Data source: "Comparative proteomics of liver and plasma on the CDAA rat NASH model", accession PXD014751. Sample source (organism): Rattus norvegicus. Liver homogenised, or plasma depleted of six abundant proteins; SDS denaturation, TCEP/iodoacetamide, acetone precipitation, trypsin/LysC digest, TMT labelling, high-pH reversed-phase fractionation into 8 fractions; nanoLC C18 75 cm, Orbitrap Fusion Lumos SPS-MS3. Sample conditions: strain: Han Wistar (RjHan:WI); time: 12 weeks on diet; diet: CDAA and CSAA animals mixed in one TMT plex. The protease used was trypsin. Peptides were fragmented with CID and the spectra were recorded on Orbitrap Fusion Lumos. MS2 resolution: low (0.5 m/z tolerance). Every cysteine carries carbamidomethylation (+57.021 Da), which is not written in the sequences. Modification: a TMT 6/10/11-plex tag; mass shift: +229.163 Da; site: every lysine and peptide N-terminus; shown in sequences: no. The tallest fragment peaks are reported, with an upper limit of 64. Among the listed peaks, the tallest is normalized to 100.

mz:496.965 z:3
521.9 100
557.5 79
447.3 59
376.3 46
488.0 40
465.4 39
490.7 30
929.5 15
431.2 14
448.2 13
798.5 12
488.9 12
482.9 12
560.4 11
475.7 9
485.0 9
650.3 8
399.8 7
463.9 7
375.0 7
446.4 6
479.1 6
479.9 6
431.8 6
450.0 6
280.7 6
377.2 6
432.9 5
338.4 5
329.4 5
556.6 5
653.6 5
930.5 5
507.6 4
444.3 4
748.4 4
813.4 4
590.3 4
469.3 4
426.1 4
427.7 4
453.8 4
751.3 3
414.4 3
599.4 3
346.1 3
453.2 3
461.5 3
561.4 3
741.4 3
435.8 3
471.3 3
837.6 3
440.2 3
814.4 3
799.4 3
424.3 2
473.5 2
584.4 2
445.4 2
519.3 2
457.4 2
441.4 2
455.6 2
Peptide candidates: {"VDPSLGMIAK": "99%"}
Chemical formula: C61[13C]8H119N13[15N]2O18S
Cleavages seen: 7 of 9
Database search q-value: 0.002
Taxon: Rattus norvegicus
Observed mass: 1487.873 Da
Order not shown by the fragments: V1-D2, P3-S4
Peaks accounted for:
521.9 100 = b8²⁺
557.5 79 = b9²⁺
447.3 59 = y2
376.3 46 = y1
488.0 40 = none
465.4 39 = b7²⁺
490.7 30 = none
929.5 15 = b7
431.2 14 = y6²⁺
448.2 13 = y2+i
798.5 12 = b6
488.9 12 = none
482.9 12 = none
560.4 11 = y3
475.7 9 = none
485.0 9 = none
650.3 8 = none
399.8 7 = none
463.9 7 = none
375.0 7 = none
446.4 6 = none
479.1 6 = none
479.9 6 = none
431.8 6 = none
450.0 6 = none
280.7 6 = none
377.2 6 = y1+i
432.9 5 = none
338.4 5 = none
329.4 5 = none
556.6 5 = none
653.6 5 = none
930.5 5 = b7+i
507.6 4 = none
444.3 4 = b2
748.4 4 = y5
813.4 4 = none
590.3 4 = none
469.3 4 = none
426.1 4 = none
427.7 4 = none
453.8 4 = none
751.3 3 = none
414.4 3 = none
599.4 3 = none
346.1 3 = none
453.2 3 = none
461.5 3 = none
561.4 3 = y3+i
741.4 3 = b5
435.8 3 = none
471.3 3 = none
837.6 3 = none
440.2 3 = none
814.4 3 = none
799.4 3 = b6+i
424.3 2 = none
473.5 2 = none
584.4 2 = none
445.4 2 = none
519.3 2 = none
457.4 2 = none
441.4 2 = none
455.6 2 = none